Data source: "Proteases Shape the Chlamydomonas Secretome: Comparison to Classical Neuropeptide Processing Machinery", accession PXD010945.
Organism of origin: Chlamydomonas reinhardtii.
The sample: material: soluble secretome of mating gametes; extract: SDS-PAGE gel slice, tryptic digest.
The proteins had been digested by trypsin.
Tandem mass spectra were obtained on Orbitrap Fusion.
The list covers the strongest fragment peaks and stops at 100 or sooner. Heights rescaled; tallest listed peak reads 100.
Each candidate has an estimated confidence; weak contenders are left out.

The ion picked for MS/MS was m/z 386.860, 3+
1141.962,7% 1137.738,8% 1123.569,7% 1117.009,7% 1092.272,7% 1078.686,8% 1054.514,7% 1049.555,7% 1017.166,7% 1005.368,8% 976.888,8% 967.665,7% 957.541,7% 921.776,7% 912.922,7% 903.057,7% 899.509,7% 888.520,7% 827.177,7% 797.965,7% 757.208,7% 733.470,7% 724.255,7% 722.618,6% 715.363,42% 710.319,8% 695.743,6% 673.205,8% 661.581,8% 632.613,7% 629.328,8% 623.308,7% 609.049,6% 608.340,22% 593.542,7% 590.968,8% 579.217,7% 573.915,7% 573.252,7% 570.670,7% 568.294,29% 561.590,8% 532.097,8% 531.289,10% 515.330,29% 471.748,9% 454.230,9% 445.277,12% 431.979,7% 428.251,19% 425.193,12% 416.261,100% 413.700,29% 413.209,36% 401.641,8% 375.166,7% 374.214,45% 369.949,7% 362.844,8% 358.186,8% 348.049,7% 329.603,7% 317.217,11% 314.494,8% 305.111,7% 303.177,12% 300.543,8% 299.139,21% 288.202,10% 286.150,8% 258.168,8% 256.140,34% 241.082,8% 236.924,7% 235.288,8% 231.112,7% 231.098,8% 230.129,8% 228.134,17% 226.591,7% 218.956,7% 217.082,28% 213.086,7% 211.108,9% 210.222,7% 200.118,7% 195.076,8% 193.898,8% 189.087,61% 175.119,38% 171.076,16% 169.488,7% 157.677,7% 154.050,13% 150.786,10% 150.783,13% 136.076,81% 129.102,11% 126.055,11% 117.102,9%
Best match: SEVQFGHAGAR
Chance of being right: 0.99
Not ruled out: none found
Elemental formula: C49H75N17O16
Monoisotopic mass: 1157.5578 Da
Intensity explained: 27%
Backbone bonds with an ion: 7 of 10
Protein's organism: Chlamydomonas reinhardtii
Precursor neutral mass: 1157.558 Da
Stretches of unproven order: S1-E2, V3-Q4, G9-A10
Annotation: y1 175.119, y3 303.177, y4 374.214, y5 2+ 256.140, y6 568.294, y7 715.363, y7 2+ 358.186, y9 2+ 471.748, b2 217.082, y3-NH3 286.150, y8-NH3 2+ 413.700, y10-NH3 1054.514, a2 189.087